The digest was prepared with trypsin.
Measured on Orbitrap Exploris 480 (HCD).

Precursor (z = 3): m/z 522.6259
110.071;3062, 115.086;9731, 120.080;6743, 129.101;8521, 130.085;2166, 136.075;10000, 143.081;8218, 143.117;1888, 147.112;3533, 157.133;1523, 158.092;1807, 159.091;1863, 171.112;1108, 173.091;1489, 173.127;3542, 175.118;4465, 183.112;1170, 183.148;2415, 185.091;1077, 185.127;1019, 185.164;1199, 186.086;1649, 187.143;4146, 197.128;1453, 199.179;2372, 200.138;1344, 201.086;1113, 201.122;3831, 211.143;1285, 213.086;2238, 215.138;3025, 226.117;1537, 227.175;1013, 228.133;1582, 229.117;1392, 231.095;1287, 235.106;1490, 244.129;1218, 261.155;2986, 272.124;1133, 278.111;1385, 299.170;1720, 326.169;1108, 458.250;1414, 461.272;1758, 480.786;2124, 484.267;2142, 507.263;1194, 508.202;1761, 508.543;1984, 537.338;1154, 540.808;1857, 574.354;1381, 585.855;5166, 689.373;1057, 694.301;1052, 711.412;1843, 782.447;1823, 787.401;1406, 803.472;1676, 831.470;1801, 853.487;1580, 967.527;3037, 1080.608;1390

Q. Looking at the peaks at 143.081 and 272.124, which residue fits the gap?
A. With a residue mass of 129.043, glutamate (E) matches the gap of 129.043.

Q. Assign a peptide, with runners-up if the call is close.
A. AAETLLNAAHITVNK - 0.99

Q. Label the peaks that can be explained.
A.
| m/z | ion |
|---|---|
| 110.07 | imm. H |
| 115.09 | a2 |
| 129.10 | y1-18 |
| 130.09 | y1-17 |
| 143.08 | b2 |
| 147.11 | y1 |
| 244.13 | a3 |
| 261.16 | y2 |
| 272.12 | b3 |
| 299.17 | LNA internal |
| 461.27 | y4 |
| 484.27 | y9^2 |
| 540.81 | y10^2 |
| 574.35 | y5 |
| 711.41 | y6 |
| 782.45 | y7 |
| 853.49 | y8 |
| 967.53 | y9 |
| 1080.61 | y10 |

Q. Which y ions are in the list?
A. y1, y2, y4, y5, y6, y7, y8, y9 and y10.

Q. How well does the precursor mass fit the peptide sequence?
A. The mass error is -0.9 ppm, as the calculated m/z is 522.6264.

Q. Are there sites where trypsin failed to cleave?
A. None.